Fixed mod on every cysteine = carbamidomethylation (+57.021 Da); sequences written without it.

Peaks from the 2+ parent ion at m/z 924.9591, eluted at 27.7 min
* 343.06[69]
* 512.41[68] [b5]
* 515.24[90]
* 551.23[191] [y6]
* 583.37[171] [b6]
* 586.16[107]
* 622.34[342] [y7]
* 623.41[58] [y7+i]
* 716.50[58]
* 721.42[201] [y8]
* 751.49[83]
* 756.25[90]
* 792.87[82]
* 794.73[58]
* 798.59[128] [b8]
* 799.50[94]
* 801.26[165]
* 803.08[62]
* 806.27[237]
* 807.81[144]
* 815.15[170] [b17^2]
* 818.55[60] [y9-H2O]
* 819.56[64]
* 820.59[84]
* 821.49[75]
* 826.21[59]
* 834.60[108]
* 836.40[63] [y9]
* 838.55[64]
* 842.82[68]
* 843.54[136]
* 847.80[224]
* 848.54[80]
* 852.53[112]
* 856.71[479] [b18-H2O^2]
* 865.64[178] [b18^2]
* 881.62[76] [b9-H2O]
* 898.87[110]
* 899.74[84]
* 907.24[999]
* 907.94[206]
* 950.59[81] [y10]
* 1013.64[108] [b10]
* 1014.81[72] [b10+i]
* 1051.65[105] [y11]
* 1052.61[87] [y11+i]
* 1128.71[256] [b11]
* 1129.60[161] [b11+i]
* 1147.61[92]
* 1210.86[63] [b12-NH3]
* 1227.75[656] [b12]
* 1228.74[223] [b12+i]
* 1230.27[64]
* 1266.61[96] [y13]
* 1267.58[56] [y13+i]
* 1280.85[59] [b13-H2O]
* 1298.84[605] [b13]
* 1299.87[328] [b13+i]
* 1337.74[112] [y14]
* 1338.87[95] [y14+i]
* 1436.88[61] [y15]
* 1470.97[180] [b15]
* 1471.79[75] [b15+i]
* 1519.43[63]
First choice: LVAEVASKTNDVAGDGTTT
P(correct): 0.99
Mass error: -4.1 ppm
Share of listed intensity explained: 58%
Protein match: Chaperonin GroEL (groEL, P28598)
Protein positions: 72-90
Order taken from the database: L1-E4, S7-K8, G14-D15, G16-T17

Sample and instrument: The sample was obtained from Bacillus subtilis subsp. subtilis str. 168. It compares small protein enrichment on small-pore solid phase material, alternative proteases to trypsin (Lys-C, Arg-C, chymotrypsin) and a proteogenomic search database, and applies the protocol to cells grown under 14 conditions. Recorded for this sample: strain: 168 trp+; material: cells (intracellular proteins); extract: Arg-C digest; method: LTQ Orbitrap Elite, CID. Enzyme: trypsin. Precursors were fragmented using CID. Fragment masses are of low resolution, good to about 0.5 m/z.